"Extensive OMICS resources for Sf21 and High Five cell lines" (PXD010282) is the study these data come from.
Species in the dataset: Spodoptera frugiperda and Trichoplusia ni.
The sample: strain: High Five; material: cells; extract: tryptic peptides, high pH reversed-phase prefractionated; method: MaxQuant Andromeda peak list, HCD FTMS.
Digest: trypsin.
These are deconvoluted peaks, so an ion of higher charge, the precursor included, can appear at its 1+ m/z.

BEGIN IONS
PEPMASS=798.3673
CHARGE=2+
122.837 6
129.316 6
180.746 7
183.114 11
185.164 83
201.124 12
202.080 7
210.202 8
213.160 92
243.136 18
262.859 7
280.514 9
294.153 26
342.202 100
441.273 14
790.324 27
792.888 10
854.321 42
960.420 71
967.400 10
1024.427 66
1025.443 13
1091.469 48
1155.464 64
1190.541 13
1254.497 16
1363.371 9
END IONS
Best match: VLEVMGLSNEDDM(+15.99)K - 0.99
Modified residues: oxidation on M13; Chemical formula: C65H110N16O26S2; Precursor error: -1.1 ppm; Bonds covered: 7 of 13; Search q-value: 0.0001; Protein: Uncharacterized protein LOC113503664 (LOC113503664, A0A7E5WL72); Residues: 995-1008; Protein's organism: Trichoplusia ni; Measured neutral mass: 1594.720 Da
Matched peaks:
- 294.153: y(2)
- 854.321: y(7)
- 967.400: y(8)
- 1024.427: y(9)
- 1155.464: y(10)
- 213.160: b(2)
- 342.202: b(3)
- 441.273: b(4)
- 790.324: y(7)-64
- 1091.469: y(10)-64
- 1190.541: y(11)-64
- 185.164: a(2)
- 183.114: internal LS-18
- 201.124: internal LS
- 243.136: internal LE